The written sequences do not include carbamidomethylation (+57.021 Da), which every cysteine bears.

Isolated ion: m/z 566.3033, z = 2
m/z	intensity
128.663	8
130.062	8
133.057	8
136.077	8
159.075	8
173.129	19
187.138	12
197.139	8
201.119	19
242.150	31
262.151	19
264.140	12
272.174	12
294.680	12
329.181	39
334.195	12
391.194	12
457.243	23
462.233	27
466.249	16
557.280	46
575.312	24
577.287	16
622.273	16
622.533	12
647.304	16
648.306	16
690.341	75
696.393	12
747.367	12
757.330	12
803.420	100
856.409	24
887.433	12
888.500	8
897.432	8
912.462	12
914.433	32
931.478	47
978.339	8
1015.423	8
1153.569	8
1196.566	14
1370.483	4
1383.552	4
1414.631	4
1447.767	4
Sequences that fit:
1. SLQIDIAESR, probability 99%
Elemental formula: C47H82N14O18; Monoisotopic mass: 1130.5932 Da; Error: -1.0 ppm; Matched intensity: 50%; Cleavages seen: 7 of 9; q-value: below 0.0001; Protein's organism: Sus scrofa; Neutral mass: 1130.592 Da
Fragment assignments:
a2+	173.129
internal-LQ	242.150
y2+	262.151
b3+	329.181
y3+	391.194
y8-H2O++	457.243
y4+	462.233
y8++	466.249
y5+	575.312
y6+	690.341
y7+	803.420
y8+	931.478

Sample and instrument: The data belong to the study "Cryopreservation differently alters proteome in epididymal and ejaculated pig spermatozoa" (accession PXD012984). Sample from Sus scrofa domesticus. Sample details: material: spermatozoa. Proteins were cut into peptides with trypsin. The mass spectrometer used for acquisition was TripleTOF 5600.